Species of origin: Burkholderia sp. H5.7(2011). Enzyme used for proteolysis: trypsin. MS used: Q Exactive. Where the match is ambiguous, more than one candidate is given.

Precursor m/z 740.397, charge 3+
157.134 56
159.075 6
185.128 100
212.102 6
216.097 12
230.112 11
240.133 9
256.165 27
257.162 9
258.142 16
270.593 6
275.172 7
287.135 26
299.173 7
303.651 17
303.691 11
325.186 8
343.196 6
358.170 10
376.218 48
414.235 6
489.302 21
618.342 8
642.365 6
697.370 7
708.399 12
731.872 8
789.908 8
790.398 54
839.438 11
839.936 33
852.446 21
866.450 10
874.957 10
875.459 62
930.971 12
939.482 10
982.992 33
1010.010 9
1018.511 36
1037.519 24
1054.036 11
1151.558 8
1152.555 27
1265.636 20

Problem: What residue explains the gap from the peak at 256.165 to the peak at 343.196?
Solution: Peak-to-peak difference 87.031; matches serine (S), residue mass 87.032.

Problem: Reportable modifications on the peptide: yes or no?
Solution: None to report.

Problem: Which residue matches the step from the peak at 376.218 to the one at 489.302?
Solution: Between the peaks lies a gap of 113.084, matching leucine or isoleucine (L/I), for which the residue mass is 113.084.

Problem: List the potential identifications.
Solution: LAASQAVGEKLNGQSFEITQK
Estimated confidence: very strong, 99%
Runners-up: none close

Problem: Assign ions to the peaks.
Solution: 157.134 [a2], 159.075 [int. AS], 185.128 [b2], 212.102 [int. TQ-H2O], 216.097 [int. SQ], 230.112 [int. TQ], 256.165 [b3], 257.162 [y2-H2O], 258.142 [y2-NH3], 275.172 [y2], 287.135 [int. ASQ], 325.186 [b4-H2O], 343.196 [b4], 358.170 [int. AASQ], 376.218 [y3], 414.235 [int. VGEK], 489.302 [y4], 618.342 [y5], 789.908 [y14++], 839.438 [y15++], 852.446 [y7], 866.450 [y16-NH3++], 874.957 [y16++], 1037.519 [y9], 1151.558 [y10]

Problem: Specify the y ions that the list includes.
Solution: y2, y3, y4, y5, y7, y9, y10, y14, y15 and y16.

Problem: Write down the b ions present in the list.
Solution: b2, b3 and b4.

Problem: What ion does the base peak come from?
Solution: The identity of the m/z 185.128 peak is b2: the first 2 residues (LA), charge 1+.